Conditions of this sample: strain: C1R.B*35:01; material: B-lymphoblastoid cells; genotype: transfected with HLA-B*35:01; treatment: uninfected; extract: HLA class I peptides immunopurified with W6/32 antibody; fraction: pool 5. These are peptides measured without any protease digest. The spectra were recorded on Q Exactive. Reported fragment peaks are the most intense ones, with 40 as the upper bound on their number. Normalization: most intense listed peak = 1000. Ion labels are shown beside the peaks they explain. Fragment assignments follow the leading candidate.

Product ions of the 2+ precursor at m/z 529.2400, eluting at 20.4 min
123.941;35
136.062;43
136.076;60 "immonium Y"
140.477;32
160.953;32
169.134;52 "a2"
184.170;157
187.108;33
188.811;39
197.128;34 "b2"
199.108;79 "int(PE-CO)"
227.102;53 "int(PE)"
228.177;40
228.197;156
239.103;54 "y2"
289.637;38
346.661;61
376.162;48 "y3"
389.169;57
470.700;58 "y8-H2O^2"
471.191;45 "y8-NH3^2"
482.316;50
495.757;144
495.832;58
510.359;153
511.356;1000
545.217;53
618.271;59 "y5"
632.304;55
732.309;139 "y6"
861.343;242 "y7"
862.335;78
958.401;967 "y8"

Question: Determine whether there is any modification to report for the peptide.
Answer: No, none to report.

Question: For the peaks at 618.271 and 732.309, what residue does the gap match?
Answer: Difference 114.038, in line with asparagine (N) (residue mass 114.043).

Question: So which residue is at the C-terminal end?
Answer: Tyrosine, written Y.

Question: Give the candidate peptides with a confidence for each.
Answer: VPENNQHGY 99%

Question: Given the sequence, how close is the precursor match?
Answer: theoretical_mz=529.2385; error=+2.8 ppm.

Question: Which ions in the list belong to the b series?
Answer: b2.

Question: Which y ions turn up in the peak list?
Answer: y2, y3, y5, y6, y7 and y8.

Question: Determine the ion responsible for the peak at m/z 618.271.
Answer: The annotation at m/z 618.271 is y5, which stands for the last 5 residues (NQHGY), charge 1+.